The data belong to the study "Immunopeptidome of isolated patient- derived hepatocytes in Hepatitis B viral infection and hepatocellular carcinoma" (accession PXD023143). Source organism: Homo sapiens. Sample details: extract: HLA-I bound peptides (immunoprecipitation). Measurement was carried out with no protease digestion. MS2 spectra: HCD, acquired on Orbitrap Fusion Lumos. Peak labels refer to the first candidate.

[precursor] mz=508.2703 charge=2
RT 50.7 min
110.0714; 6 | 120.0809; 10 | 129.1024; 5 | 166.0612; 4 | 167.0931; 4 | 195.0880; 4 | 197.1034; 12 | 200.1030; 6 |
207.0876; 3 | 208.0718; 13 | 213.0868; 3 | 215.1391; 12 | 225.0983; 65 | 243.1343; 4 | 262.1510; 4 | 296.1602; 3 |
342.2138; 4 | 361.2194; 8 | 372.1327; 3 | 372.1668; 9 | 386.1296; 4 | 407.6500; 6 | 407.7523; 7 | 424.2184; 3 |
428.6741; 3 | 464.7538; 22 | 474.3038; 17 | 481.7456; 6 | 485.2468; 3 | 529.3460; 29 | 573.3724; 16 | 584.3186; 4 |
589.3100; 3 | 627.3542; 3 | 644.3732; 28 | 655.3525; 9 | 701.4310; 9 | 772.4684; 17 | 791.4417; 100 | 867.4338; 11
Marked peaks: y5 = 529.3460; y6 = 644.3732; y7 = 791.4417; y8++ = 464.7538; b2 = 225.0983; b3 = 372.1668; y3-NH3 = 342.2138; b2-H2O = 207.0876; a2 = 197.1034; immonium H = 110.0714; immonium F = 120.0809
Likeliest peptide: SHFDGIRAL
Assignment confidence: very strong
Mods: none
Formula: C45H70N14O13
Precursor mass error: +1.3 ppm
Explained intensity: 60%
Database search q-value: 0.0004
Organism: Homo sapiens
Neutral mass: 1014.526 Da
Residues the ladder does not order: G5-L9
Probable second peptide in the scan: ELAQVIVSR (2+), giving b2 = 243.1343; y2 = 262.1510; y3 = 361.2194; y4 = 474.3038; y5 = 573.3724; y6 = 701.4310; y7 = 772.4684